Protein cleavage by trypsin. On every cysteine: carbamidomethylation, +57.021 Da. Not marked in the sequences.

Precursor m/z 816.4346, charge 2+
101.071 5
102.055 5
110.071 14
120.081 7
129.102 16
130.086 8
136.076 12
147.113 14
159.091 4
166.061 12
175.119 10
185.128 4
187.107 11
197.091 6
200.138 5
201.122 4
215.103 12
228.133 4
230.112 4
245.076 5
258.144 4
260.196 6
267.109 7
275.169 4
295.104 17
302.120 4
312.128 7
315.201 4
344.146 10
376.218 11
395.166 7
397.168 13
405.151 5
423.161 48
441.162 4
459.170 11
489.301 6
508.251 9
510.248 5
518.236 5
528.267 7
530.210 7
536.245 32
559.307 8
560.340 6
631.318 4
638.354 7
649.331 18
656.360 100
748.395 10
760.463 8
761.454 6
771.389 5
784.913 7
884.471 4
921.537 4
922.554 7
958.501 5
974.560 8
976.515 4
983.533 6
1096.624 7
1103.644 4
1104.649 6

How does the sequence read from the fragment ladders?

At charge 2+, a precursor m/z of 816.4346 gives a neutral mass of 1630.855 Da.

From a start of water plus a proton (19.018), the y ions read from the C-terminal end:
y1 147.113: +128.095 = K
y2 260.196: +113.083 = L/I
y 559.307: +299.111 = a stretch of undetermined residues
y 656.360: +97.053 = P
y 771.389: +115.029 = D
y 884.471: +113.082 = L/I
y 983.533: +99.062 = V
y 1096.624: +113.091 = L/I
Intact peptide (MH+) less the final y ion: 535.24 = a stretch of undetermined residues

b series, N-terminal end first, starting from the mass of a proton (1.007):
b1 166.061: +165.054 = H with the terminal +27.99
b2 295.104: +129.043 = E
b3 423.161: +128.057 = Q
b4 536.245: +113.084 = L/I
b5 649.331: +113.086 = L/I
b6 748.395: +99.064 = V
b8 976.515: +228.120 = maybe D + L/I, or E + V; order not shown

What the steps support is [+27.9949]-HEQLLVLDP<299.111>LK; they leave the rest open. L is written for L/I.

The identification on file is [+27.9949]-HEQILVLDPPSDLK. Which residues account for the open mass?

PSD accounts for the 299.111 gap (calc. 299.112).
Whole peptide: calculated 1630.857 Da, measured 1630.855.

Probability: 90%
Fragment matches:
- 101.071: immonium Q
- 102.055: immonium E
- 110.071: immonium H
- 129.102: y1-H2O
- 130.086: y1-NH3
- 147.113: y1
- 166.061: b1
- 260.196: y2
- 267.109: a2
- 295.104: b2
- 395.166: a3
- 397.168: DPPS internal
- 405.151: b3-H2O
- 423.161: b3
- 508.251: a4
- 518.236: b4-H2O
- 536.245: b4
- 559.307: y5
- 631.318: b5-H2O
- 638.354: y6-H2O
- 649.331: b5
- 656.360: y6
- 748.395: b6
- 771.389: y7
- 884.471: y8
- 958.501: b8-H2O
- 976.515: b8
- 983.533: y9
- 1096.624: y10